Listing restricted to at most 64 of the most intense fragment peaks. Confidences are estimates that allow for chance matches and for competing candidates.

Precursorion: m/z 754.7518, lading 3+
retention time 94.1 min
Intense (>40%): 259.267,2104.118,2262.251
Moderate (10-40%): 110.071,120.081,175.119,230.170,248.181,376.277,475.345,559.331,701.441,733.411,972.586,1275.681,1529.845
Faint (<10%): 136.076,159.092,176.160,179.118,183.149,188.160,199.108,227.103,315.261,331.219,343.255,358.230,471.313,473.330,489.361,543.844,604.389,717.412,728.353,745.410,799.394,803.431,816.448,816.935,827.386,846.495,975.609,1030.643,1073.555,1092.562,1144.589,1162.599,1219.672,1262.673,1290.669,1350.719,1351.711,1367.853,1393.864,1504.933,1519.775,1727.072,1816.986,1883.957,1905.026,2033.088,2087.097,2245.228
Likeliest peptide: [TMT6plex]-QIFDIHGLDTQIIAASIR with a sodium ion in place of a proton (+21.982 Da); the site is not settled
Reliability: highly likely, 90%
Fragment assignments:
110.071: Imm-H
120.081: Imm-F
175.119: y1
179.118: y3-18(2+)
230.170: whole tag
358.230: b1
471.313: b2
733.411: b4
816.935: b12(2+)
846.495: b5
972.586: y9
1092.562: y10-17
1262.673: y12-17
1290.669: b9
1519.775: b11
1529.845: y14
1816.986: b14
1905.026: y17
2262.251: precursor

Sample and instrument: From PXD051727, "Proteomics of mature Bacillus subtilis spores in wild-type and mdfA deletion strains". Sample: Bacillus subtilis PY79. Protease: trypsin. Tandem mass spectra were obtained on Orbitrap Fusion.